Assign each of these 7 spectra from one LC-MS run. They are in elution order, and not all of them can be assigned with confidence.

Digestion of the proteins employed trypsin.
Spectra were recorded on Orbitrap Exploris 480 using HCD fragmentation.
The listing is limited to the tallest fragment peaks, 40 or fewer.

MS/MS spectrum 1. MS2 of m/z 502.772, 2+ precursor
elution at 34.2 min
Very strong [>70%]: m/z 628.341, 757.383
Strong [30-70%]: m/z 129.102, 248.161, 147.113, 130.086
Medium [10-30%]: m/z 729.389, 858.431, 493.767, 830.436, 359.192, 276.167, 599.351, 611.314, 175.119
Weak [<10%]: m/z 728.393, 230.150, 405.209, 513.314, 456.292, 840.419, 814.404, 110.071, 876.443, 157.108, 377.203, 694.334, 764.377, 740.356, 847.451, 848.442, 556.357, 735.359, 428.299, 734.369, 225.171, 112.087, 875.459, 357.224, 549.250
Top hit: RLSVGDETK, 0.99
Monoisotopic mass: 1003.5298 Da; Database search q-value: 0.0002
Marked peaks:
112.09  immonium R-NH3
129.10  y_1-H2O
130.09  y_1-NH3
147.11  y_1
230.15  y_2-H2O
248.16  y_2
357.22  b_3
359.19  y_3-H2O
377.20  y_3
428.30  a_4
456.29  b_4
493.77  precursor-H2O^2
513.31  b_5
549.25  y_5
611.31  b_6-NH3
628.34  b_6
729.39  a_7
735.36  y_7
740.36  b_7-NH3
757.38  b_7
830.44  a_8
840.42  b_8-H2O
848.44  y_8
858.43  b_8

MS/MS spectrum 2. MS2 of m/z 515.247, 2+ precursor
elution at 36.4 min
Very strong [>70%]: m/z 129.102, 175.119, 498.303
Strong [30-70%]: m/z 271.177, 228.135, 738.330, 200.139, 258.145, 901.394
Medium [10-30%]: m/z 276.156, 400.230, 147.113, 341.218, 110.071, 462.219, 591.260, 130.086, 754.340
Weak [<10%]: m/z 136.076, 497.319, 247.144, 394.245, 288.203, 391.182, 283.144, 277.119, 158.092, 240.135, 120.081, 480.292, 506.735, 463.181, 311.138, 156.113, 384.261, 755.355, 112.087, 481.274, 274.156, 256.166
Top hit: KYFEADEK, 0.99
Monoisotopic mass: 1028.4815 Da; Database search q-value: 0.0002
Marked peaks:
120.08  immonium F
129.10  y_1-H2O
130.09  y_1-NH3
136.08  immonium Y
147.11  y_1
258.15  y_2-H2O
274.16  b_2-H2O
276.16  y_2
391.18  y_3
462.22  y_4
463.18  internal-FEAD
506.74  precursor-NH3^2
591.26  y_5
738.33  y_6
754.34  b_6
901.39  y_7

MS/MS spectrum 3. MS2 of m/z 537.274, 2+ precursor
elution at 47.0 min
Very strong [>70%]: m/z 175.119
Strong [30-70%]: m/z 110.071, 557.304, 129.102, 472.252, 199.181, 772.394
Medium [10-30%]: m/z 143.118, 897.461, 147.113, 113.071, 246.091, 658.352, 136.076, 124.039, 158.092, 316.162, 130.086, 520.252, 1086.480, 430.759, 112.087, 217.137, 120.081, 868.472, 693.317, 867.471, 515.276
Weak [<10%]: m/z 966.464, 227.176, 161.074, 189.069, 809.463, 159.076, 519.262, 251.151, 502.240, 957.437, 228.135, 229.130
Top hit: GMINSVPAER, 0.99
Monoisotopic mass: 1072.5335 Da; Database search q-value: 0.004
Marked peaks:
112.09  immonium R-NH3
158.09  y_1-NH3
161.07  a_2
175.12  y_1
189.07  b_2
472.25  y_4
658.35  y_6
772.39  y_7
867.47  y_8-H2O
868.47  y_8-H2O M+1

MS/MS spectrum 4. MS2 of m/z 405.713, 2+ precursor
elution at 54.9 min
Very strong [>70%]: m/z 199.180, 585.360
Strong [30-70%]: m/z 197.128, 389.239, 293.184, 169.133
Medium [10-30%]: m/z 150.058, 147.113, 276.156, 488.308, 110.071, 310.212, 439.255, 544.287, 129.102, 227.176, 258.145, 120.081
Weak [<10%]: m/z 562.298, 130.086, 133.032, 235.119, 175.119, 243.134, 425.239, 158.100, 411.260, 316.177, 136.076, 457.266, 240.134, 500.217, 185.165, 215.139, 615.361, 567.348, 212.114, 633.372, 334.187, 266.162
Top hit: HPVIDVM, 0.60
Marked peaks:
110.07  immonium H
150.06  y_1
235.12  b_2
316.18  b_3-H2O
334.19  b_3
544.29  b_5-H2O
562.30  b_5

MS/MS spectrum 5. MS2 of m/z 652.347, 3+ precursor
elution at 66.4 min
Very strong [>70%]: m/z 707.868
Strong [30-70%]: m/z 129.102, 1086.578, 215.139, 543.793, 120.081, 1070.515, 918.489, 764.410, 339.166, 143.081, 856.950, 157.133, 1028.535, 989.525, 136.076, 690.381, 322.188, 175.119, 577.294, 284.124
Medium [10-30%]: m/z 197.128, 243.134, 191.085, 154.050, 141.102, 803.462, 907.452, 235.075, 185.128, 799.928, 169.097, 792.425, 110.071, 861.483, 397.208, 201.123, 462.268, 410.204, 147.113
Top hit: ELNALGLEVVLDDRNER, 0.90
Monoisotopic mass: 1954.0120 Da; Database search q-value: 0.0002
Marked peaks:
175.12  y_1
215.14  a_2
243.13  b_2
339.17  b_3-H2O
410.20  b_4-H2O
707.87  y_12^2
764.41  y_13^2
799.93  y_14^2
856.95  y_15^2

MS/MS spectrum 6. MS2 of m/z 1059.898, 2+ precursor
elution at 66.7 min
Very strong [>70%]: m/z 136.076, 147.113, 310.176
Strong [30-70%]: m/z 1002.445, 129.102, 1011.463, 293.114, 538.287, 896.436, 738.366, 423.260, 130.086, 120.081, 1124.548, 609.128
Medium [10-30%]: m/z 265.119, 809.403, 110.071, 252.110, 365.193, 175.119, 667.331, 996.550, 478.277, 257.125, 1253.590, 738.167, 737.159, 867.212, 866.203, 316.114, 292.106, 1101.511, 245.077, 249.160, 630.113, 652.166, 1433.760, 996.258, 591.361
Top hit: YEFDEEELDSAAEDLYK and an iron(III) ion in place of three protons (+52.911 Da), position not fixed by the fragments, 0.90
Marked peaks:
120.08  immonium F
129.10  y_1-H2O
130.09  y_1-NH3
136.08  immonium Y
147.11  y_1
245.08  internal-ED
265.12  a_2
293.11  b_2
310.18  y_2
316.11  internal-AED
423.26  y_3
538.29  y_4
667.33  y_5
737.16  b_5
738.37  y_6
809.40  y_7
866.20  b_6
867.21  b_6 M+1
896.44  y_8
1011.46  y_9
1124.55  y_10
1253.59  y_11

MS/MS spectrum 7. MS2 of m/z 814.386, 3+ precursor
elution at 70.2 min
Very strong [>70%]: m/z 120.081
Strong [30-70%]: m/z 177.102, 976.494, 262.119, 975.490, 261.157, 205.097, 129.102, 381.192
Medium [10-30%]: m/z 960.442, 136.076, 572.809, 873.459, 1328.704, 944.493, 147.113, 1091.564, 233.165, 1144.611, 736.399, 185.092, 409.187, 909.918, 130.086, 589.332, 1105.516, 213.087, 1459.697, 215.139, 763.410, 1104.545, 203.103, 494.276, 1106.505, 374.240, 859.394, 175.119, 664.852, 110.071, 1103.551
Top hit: GFGFITTEEGN[-17.0265]DVFAHFSQINK, 0.70
Marked peaks:
110.07  immonium H
120.08  immonium F
129.10  y_1-H2O
130.09  y_1-NH3
147.11  y_1
177.10  a_2
185.09  internal-TT-H2O
203.10  internal-TT
205.10  b_2
215.14  internal-IT
261.16  y_2
262.12  b_3
374.24  y_3
381.19  a_4
409.19  b_4
589.33  y_5
736.40  y_6
859.39  y_15^2
873.46  y_7
909.92  y_16^2
944.49  y_8
960.44  y_17^2
1091.56  y_9
1459.70  y_13